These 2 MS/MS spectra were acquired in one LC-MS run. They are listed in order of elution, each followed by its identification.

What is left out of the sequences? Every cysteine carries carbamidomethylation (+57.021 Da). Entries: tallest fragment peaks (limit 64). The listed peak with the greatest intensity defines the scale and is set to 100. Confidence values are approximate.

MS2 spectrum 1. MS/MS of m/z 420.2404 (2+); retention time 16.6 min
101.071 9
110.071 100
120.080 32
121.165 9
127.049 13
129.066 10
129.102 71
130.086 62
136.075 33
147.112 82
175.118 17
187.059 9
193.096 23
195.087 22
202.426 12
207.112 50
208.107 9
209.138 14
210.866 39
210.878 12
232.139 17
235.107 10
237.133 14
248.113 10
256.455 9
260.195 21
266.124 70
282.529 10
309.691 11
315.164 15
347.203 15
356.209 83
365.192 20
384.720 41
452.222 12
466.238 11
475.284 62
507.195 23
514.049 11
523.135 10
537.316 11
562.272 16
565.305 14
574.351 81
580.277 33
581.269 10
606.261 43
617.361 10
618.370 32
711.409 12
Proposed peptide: AGHVTNLK (0.99)
Fragment assignments: 147.112 = y1, 260.195 = y2, 475.284 = y4, 574.351 = y5, 711.409 = y6, 356.209 = y6²⁺, 384.720 = y7²⁺, 129.066 = b2, 266.124 = b3, 365.192 = b4, 466.238 = b5, 580.277 = b6, 129.102 = y1-H2O, 130.086 = y1-NH3, 347.203 = y6-H2O²⁺, 248.113 = b3-H2O, 562.272 = b6-H2O, 101.071 = a2, 195.087 = internal GH, 209.138 = internal HV-CO, 237.133 = internal HV, 315.164 = internal VTN, 452.222 = internal HVTN, 110.071 = imm(H)

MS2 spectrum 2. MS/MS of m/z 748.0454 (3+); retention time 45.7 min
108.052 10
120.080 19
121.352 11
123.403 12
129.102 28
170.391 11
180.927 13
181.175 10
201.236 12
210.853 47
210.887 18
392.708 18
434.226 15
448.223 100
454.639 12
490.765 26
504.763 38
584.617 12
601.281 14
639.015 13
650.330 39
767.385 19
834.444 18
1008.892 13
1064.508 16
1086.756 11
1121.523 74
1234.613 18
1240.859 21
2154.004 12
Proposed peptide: KADAPHFQIIGN[Deamidated]DAITDSTVK (0.85)
Fragment assignments: 650.330 = y6, 834.444 = y8, 1064.508 = y10, 1121.523 = y11, 1234.613 = y12, 767.385 = b7, 448.223 = b8²⁺, 504.763 = b9²⁺, 129.102 = y1-H2O, 120.080 = imm(F)

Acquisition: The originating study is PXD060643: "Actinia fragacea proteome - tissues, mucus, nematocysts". This sample is of Actinia fragacea origin. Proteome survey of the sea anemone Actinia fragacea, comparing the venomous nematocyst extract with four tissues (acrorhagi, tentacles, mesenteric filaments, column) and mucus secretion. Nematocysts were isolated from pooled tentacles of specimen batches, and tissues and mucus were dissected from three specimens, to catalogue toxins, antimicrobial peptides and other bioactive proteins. The enzyme used for digestion was trypsin. Note that the instrument was Q Exactive HF.